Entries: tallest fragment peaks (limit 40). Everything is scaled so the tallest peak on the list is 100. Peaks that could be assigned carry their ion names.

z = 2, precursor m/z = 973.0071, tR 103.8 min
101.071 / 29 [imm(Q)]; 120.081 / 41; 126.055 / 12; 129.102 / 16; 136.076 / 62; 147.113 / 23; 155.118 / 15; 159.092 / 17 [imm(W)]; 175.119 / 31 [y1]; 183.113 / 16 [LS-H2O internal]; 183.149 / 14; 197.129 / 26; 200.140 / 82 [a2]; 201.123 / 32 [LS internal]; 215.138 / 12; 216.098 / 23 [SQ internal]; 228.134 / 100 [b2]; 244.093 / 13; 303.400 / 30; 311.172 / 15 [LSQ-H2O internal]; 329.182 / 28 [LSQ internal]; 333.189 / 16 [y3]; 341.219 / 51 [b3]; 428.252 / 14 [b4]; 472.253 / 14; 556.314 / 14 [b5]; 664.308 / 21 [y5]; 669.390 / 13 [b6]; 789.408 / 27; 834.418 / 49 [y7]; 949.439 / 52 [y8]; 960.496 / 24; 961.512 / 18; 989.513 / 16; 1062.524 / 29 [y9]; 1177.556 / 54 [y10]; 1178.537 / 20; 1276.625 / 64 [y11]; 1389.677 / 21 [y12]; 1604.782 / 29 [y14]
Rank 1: NILSQIVDIDGIW[Oxidation]EGTR
Chance of being right: 75%
Neutral mass: 1944.000 Da

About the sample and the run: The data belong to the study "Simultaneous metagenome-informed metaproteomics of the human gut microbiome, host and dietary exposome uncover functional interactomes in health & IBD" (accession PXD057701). Species in the dataset: Homo sapiens and Mus musculus. Digestion of the proteins employed trypsin. The spectra were recorded with HCD fragmentation.